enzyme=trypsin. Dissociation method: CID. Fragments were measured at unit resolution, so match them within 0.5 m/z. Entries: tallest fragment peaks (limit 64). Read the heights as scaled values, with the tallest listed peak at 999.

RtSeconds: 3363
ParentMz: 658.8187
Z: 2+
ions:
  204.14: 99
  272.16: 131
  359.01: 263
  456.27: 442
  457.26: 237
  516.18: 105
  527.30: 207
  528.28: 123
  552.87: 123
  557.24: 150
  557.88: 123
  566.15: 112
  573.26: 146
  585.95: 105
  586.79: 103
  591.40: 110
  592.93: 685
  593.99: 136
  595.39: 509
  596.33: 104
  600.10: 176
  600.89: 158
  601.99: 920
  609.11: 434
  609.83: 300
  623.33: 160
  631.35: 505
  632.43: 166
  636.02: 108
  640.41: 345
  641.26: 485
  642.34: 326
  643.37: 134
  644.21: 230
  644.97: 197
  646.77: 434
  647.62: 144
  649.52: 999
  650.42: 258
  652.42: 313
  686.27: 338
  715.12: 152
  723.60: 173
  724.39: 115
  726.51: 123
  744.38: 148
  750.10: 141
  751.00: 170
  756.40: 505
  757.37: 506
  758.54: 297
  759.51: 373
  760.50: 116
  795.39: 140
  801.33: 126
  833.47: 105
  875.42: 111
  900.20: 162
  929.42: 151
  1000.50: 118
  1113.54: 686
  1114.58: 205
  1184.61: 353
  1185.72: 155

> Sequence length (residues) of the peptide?
It has 12 residues.

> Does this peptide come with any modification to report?
The answer is no.

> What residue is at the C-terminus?
Asparagine (N)

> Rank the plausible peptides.
1. ISDEQLDQAIAN	very strong

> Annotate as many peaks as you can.
y2 = 204.14, y5 = 516.18, b5 = 573.26, y6 = 631.35, y6 isotope = 632.43, precursor-18^2+ = 649.52, b6 = 686.27, y7 = 744.38, b7 = 801.33, b8 = 929.42, b9 = 1000.50, b10 = 1113.54, b10 isotope = 1114.58, b11 = 1184.61, b11 isotope = 1185.72

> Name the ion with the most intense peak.
Identity of m/z 649.52: precursor-18^2+ - the whole peptide after loss of water.

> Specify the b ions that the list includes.
b5, b6, b7, b8, b9, b10 and b11.

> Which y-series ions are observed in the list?
y2, y5, y6 and y7.

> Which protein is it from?
Chaperone SurA (surA, P0ABZ8), residues 91 to 102.